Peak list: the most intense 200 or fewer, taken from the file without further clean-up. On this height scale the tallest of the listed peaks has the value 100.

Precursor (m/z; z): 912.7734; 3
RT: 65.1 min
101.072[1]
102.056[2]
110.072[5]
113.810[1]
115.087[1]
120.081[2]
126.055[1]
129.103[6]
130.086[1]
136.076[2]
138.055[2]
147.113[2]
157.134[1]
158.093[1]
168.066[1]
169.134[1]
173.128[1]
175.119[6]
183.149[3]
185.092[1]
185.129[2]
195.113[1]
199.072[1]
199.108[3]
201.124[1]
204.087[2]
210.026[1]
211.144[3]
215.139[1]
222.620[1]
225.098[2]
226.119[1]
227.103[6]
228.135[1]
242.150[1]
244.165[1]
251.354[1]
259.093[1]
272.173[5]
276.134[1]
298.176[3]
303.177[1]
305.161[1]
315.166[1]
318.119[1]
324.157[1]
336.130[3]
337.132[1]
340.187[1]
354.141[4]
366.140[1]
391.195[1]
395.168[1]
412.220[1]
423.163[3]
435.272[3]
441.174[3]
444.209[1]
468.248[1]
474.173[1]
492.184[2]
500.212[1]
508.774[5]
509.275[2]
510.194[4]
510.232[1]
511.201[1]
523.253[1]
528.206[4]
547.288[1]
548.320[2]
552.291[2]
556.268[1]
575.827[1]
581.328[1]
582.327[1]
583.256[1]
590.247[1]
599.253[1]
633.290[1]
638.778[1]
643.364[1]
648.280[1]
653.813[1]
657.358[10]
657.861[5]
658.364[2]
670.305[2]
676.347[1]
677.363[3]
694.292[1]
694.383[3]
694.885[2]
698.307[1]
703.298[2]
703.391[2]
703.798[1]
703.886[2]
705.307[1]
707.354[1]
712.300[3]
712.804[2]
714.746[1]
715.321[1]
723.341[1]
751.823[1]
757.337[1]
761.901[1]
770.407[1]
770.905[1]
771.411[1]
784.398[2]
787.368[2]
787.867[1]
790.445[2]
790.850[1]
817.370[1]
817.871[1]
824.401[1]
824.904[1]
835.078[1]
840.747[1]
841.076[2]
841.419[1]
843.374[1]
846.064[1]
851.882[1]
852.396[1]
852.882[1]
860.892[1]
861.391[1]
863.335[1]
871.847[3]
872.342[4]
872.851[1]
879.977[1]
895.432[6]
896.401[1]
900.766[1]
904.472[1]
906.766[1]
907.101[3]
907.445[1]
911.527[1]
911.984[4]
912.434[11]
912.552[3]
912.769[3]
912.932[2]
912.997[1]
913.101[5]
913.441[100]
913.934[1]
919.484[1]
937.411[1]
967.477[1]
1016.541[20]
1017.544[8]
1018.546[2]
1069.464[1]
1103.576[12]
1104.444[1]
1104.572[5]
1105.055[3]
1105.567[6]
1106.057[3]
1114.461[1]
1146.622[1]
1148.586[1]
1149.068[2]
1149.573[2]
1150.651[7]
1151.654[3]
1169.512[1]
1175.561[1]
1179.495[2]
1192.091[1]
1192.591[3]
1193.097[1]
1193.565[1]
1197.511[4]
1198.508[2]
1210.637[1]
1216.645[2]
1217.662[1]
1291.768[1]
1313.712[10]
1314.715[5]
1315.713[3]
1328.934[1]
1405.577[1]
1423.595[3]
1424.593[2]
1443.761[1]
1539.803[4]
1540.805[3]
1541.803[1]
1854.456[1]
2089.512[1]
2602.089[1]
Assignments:
175.119	y1+
272.173	y2+
548.320	y4+
677.363	y5+
790.445	y6+
919.484	y7+
1016.541	y8+
508.774	y8++
1103.576	y9+
552.291	y9++
1216.645	y10+
1313.712	y11+
657.358	y11++
1539.803	y13+
770.407	y13++
1105.055	y19++
1192.091	y21++
840.747	y22+++
354.141	b3+
441.174	b4+
528.206	b5+
1197.511	b11+
599.253	b11++
1423.595	b13+
712.300	b13++
817.370	b15++
860.892	b16++
158.093	y1-NH3+
761.901	y13-NH3++
199.072	b2-H2O+
336.130	b3-H2O+
423.163	b4-H2O+
510.194	b5-H2O+
1179.495	b11-H2O+
590.247	b11-H2O++
638.778	b12-H2O++
1405.577	b13-H2O+
703.298	b13-H2O++
751.823	b14-H2O++
851.882	b16-H2O++
102.056	a1+
500.212	a5+
1169.512	a11+
906.766	precursor-H2O+++
907.101	precursor-NH3+++
912.769	precursor+++
173.128	int. LS-CO
183.149	int. PL-CO
185.092	int. SP
199.108	int. PE-CO
201.124	int. LS
211.144	int. PL
225.098	int. SH
227.103	int. PE
259.093	int. EE
298.176	int. PLS
315.166	int. EGK
324.157	int. PEP
340.187	int. EPL
412.220	int. PEGK
444.209	int. EGKE
670.305	int. PEGKEE
110.072	H immonium
136.076	Y immonium
337.132	b3-H2O+ M+1
509.275	y8++ M+1
511.201	b5-H2O+ M+1
657.861	y11++ M+1
658.364	y11++ M+2
703.798	b13-H2O++ M+1
712.804	b13++ M+1
770.905	y13++ M+1
771.411	y13++ M+2
817.871	b15++ M+1
861.391	b16++ M+1
913.101	precursor+++ M+1
1017.544	y8+ M+1
1018.546	y8+ M+2
1104.572	y9+ M+1
1105.567	y19++ M+1
1198.508	b11+ M+1
1314.715	y11+ M+1
1315.713	y11+ M+2
1424.593	b13+ M+1
1540.805	y13+ M+1
1541.803	y13+ M+2
Best match: Q(deam)SHSSPEGKEEPEPLSPELEYIPR (prob. 99%)
PTMs: deamidation on Q1
Formula: C119H182N30O44
Monoisotopic mass: 2735.2926 Da
Share of listed intensity explained: 49%
Bond coverage: 15 of 23
Protein match: Probable thioesterase PNKD (PNKD, Q8N490)
Protein positions: 42-65
Observed mass: 2735.298 Da
Order not shown by the fragments: Q1-S2, P6-E11, P12-E13, Y21-I22

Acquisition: Organism of origin: Homo sapiens. Sample details: material: bladder tissue; method: LC-MS/MS, Q Exactive HF. Ion dissociation was performed by HCD.